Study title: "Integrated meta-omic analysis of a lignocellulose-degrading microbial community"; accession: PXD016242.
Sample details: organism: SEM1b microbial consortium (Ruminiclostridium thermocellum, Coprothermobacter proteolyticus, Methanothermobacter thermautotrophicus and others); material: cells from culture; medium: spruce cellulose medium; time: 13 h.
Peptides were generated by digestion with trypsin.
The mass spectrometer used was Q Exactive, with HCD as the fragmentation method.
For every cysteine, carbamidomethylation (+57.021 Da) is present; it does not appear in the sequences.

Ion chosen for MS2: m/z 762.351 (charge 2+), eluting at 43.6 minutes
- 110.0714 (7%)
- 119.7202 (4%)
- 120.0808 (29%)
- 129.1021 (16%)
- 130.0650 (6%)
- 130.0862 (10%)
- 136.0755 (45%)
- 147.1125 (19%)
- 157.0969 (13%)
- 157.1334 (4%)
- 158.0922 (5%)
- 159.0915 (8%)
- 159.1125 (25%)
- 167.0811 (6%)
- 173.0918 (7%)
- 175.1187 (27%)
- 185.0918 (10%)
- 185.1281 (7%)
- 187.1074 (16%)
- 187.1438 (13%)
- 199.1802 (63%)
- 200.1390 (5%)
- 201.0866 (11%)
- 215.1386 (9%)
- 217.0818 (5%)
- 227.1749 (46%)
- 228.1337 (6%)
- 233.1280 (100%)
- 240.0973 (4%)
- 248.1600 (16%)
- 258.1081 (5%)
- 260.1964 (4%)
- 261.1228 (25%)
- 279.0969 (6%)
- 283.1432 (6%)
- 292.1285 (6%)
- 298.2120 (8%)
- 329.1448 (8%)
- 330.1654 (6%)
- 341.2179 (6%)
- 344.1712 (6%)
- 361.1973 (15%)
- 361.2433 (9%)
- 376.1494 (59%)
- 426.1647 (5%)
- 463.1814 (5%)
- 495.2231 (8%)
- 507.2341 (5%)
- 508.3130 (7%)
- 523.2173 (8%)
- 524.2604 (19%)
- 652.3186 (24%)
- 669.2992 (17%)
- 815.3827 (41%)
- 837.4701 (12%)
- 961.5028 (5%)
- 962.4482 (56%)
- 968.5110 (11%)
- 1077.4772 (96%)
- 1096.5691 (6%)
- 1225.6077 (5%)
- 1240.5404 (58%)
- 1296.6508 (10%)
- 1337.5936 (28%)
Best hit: VSPYDFYQYWR (confident, 99%)
Chemical formula: C75H94N16O19
Calculated monoisotopic mass: 1522.6881 Da
Explained intensity: 67%
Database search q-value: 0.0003
Observed mass: 1522.687 Da
Fragment ions:
| m/z | ion |
|---|---|
| 175.12 | y1 |
| 361.20 | y2 |
| 524.26 | y3 |
| 652.32 | y4 |
| 815.38 | y5 |
| 962.45 | y6 |
| 1077.48 | y7 |
| 1240.54 | y8 |
| 1337.59 | y9 |
| 669.30 | y9^2+ |
| 187.11 | b2 |
| 158.09 | y1-NH3 |
| 344.17 | y2-NH3 |
| 507.23 | y3-NH3 |
| 159.11 | a2 |
| 157.10 | int SP-CO |
| 167.08 | int SP-H2O |
| 185.09 | int SP |
| 233.13 | int PY-CO |
| 261.12 | int PY |
| 279.10 | int YD |
| 292.13 | int YQ |
| 376.15 | int PYD |
| 426.16 | int YDF |
| 463.18 | int SPYD |
| 523.22 | int PYDF |
| 120.08 | immonium F |
| 136.08 | immonium Y |
| 159.09 | immonium W |
Apparently also in the isolation window: LLAEQMSELFITK, charge 2, m/z 761.91; its peaks: y1 147.11, b2 227.17, y2 248.16, b3 298.21, y3 361.24, y4 508.31, y7 837.47, y8 968.51, y9 1096.57, y10 1225.61, y11 1296.65